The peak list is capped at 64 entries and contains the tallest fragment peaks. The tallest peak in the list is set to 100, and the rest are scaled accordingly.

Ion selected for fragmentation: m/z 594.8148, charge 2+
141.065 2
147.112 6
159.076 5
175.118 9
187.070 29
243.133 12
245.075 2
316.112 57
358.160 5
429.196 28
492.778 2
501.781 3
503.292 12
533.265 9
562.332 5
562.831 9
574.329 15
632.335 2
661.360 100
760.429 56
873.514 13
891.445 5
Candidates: {"ADELVASAQ[Deamidated]RK": "95%"}
Modifications: deamidation on Q9
Elemental formula: C49H85N15O19
Calculated monoisotopic mass: 1187.6146 Da
Mass error: +0.4 ppm
Cleavages seen: 6 of 10
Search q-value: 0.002
Measured neutral mass: 1187.615 Da
Order not fixed by the main ion series: A1-D2, A6-S7, A8-R10
Interpreted peaks:
  661.360 y_6
  316.112 b_3
  760.429 y_7
  187.070 b_2
  429.196 b_4
  873.514 y_8
  503.292 y_4
  243.133 internal EL
  147.112 y_1
  159.076 a_2
  358.160 internal DEL
  501.781 y_9++
  492.778 y_9-H2O++
  245.075 internal DE

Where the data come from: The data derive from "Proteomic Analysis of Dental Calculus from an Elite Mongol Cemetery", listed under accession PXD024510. Conditions of this sample: organism: Homo sapiens; material: dental calculus (archaeological); extract: SP3 protein extraction, trypsin digest. Proteins were cut into peptides with trypsin. For these measurements the instrument was Q Exactive.